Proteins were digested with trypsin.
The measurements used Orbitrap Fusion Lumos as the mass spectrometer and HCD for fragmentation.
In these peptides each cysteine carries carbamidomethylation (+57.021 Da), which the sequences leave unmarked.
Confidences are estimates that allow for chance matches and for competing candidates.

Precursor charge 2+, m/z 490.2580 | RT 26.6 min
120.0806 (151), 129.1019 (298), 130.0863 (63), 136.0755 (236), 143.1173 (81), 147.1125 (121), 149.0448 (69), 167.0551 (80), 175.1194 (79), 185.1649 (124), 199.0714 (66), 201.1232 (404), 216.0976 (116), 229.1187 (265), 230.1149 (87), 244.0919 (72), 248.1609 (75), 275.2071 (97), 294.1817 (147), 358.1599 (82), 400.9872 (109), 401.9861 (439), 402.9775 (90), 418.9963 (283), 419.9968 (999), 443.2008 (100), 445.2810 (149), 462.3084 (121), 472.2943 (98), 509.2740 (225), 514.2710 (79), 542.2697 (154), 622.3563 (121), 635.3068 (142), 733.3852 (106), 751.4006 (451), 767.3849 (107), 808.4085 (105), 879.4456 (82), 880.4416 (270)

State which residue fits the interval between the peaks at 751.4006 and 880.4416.
A gap of 129.0410 fits glutamate (E), residue mass 129.0426.

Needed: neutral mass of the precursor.
That works out to 978.501 Da: (m/z − 1.00728) × 2.

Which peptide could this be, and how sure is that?
1) VEEISQFK (prob. 99%)

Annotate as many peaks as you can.
y1 147.11
y2 294.18
y4 509.27
y5 622.36
y6 751.40
y7 880.44
b2 229.12
b3 358.16
y1-H2O 129.10
y1-NH3 130.09
y6-H2O 733.39
a2 201.12
imm F 120.08

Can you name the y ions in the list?
y1, y2, y4, y5, y6 and y7.

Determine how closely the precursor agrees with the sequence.
The expected m/z is 490.2584, making the error -0.8 ppm.

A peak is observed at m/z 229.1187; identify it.
The annotation at m/z 229.1187 is b2, which stands for the first 2 residues (VE), charge 1+.